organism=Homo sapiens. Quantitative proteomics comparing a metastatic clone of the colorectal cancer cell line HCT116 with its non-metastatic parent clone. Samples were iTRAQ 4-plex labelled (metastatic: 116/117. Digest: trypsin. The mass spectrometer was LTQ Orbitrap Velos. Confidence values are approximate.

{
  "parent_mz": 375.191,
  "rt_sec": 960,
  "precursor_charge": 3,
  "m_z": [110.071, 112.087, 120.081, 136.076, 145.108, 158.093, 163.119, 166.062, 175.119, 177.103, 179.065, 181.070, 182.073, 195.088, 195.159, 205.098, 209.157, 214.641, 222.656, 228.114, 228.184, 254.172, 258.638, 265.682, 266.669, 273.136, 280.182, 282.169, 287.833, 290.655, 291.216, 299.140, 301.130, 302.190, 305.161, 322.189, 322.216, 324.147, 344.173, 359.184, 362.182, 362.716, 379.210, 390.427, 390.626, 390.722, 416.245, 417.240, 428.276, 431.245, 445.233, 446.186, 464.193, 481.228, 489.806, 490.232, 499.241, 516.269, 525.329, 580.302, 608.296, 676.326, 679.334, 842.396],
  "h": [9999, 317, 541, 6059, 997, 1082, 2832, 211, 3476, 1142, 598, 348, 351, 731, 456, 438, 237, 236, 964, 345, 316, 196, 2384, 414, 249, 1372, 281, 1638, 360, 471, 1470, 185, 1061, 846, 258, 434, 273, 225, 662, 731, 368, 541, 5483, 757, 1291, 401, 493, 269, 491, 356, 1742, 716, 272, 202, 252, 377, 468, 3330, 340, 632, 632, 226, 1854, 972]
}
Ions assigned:
imm. H: 110.07
imm. Y: 136.08
y3: 379.21
y1: 175.12
y4: 516.27
y4^2: 258.64
y5: 679.33
b2: 445.23
b1: 282.17
int(YH-28): 273.14
int(GF-28): 177.10
y1-17: 158.09
int(YH): 301.13
cleaved tag: 145.11
y6: 842.40
int(HG): 195.09
a3: 580.30
b3: 608.30
imm. F: 120.08
y4-17: 499.24
int(GF): 205.10
y2: 322.19
y3-17: 362.18
imm. R-17: 112.09
int(YYH): 464.19
a2: 417.24
y2-17: 305.16
a1: 254.17
Leading candidate: (itraq4)-HYYHGFR [very strong, 99%]
Elemental formula: C51[13C]3H70N15[15N]O11; Calculated mass: 1122.5481 Da; Matched intensity: 71%; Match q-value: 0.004; Species: Homo sapiens; Residues the ladder does not order: none